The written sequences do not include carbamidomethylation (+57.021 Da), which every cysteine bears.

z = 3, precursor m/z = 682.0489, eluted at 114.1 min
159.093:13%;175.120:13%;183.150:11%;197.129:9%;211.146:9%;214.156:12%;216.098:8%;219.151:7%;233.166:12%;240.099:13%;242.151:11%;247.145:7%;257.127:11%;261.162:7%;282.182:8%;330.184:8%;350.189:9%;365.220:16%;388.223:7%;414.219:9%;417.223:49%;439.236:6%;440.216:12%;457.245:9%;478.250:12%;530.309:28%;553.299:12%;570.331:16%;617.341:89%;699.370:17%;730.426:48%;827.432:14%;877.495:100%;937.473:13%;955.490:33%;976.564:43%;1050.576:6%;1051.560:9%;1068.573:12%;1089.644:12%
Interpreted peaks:
175.120	y1
417.223	y4
530.309	y5
617.341	y6
730.426	y7
877.495	y8
976.564	y9
1089.644	y10
242.151	b2
457.245	b4
570.331	b5
699.370	b6
827.432	b7
955.490	b8
1068.573	b9
439.236	b4-H2O
440.216	b4-NH3
553.299	b5-NH3
937.473	b8-H2O
214.156	a2
216.098	int(SQ)
219.151	int(VF-CO)
233.166	int(FL-CO)
247.145	int(VF)
257.127	int(QQ)
261.162	int(FL)
Rank 1: QLSQLEQQLVFLSLGNAR, secure
Monoisotopic mass: 2043.1113 Da; Precursor mass error: +6.6 ppm; Bonds covered: 13 of 17; Neutral mass: 2043.125 Da; Order not shown by the fragments: Q1-L2, S3-Q4, G15-A17

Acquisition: The biological source of the sample is Bombyx mori. Experimental condition: material: whole animal; time: egg, freshly laid (white); stage: egg. Proteins were subjected to digestion with trypsin. Peptides were fragmented with HCD and the spectra were recorded on Orbitrap Exploris 480.